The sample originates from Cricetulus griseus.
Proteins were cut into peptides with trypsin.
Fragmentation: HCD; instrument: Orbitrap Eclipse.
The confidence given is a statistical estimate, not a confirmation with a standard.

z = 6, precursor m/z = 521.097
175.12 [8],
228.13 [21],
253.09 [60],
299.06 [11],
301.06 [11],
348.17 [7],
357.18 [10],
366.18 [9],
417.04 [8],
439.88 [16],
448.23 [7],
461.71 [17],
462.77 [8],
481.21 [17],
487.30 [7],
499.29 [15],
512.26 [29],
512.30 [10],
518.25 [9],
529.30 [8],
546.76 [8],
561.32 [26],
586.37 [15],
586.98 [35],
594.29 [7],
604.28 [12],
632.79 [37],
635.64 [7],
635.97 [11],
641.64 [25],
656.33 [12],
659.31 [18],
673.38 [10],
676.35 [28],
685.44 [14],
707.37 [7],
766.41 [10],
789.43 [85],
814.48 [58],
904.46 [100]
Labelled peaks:
632.79	b_12++
586.98	y_17+++
461.71	b_8++
499.29	y_5
604.28	b_11++
518.25	b_9++
546.76	b_10++
Sequence: RPSTNDHNLGDGVGLVHSNTATEHIPSPAK (prob. 60%)
Precursor neutral mass: 3120.538 Da
Apparently also in the isolation window: HDLDLIC[Carbamidomethyl]R, 2+, precursor 521.26. Ions: y_1 175.12, b_2 253.09, b_3 366.18, y_3 448.23, b_4 481.21, y_4 561.32, b_5 594.29, y_5 676.35, b_6 707.37, y_6 789.43, y_7 904.46